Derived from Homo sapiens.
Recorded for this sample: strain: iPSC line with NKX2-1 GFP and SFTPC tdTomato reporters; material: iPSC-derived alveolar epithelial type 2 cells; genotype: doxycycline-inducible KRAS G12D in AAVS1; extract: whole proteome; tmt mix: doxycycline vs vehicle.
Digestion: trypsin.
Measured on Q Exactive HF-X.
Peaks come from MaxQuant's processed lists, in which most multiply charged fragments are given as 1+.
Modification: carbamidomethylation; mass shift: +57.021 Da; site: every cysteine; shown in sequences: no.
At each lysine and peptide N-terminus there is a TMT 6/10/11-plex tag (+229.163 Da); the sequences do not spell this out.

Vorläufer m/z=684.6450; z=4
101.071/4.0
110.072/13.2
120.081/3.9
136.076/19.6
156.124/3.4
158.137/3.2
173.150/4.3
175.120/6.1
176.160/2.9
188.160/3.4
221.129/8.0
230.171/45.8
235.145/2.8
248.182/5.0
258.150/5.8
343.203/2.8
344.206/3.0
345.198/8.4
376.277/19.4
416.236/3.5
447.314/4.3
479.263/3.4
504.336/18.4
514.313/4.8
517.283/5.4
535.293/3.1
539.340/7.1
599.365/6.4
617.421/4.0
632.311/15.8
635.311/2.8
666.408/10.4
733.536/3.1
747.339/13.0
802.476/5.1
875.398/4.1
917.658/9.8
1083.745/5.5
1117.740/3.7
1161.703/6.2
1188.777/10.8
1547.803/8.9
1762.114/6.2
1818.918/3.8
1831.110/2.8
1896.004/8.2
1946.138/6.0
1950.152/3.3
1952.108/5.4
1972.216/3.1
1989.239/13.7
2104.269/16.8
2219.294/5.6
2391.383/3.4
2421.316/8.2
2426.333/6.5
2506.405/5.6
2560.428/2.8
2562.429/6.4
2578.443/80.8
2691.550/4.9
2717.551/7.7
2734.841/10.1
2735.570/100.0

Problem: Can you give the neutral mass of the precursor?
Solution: Multiplying (m/z − 1.00728) by 4 gives a neutral mass of 2734.551 Da.

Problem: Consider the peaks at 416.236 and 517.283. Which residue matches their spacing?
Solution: Difference 101.047, in line with threonine (T) (residue mass 101.048).

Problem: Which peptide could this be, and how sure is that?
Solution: DATN[+0.9840]DQVTKDAAEAIKK
Assignment confidence: 99%

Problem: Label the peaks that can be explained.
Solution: 101.071 imm. Q | 230.171 tag ion | 345.198 b1 | 376.277 y1 | 416.236 b2 | 517.283 b3 | 632.311 b4 | 733.536 y2 | 747.339 b5 | 875.398 b6 | 917.658 y4 | 1117.740 y6 | 1188.777 y7 | 1547.803 b10 | 1762.114 y10 | 1818.918 b13 | 1972.216 y12-NH3 | 1989.239 y12 | 2104.269 y13 | 2219.294 y14 | 2391.383 y16 | 2735.570 precursor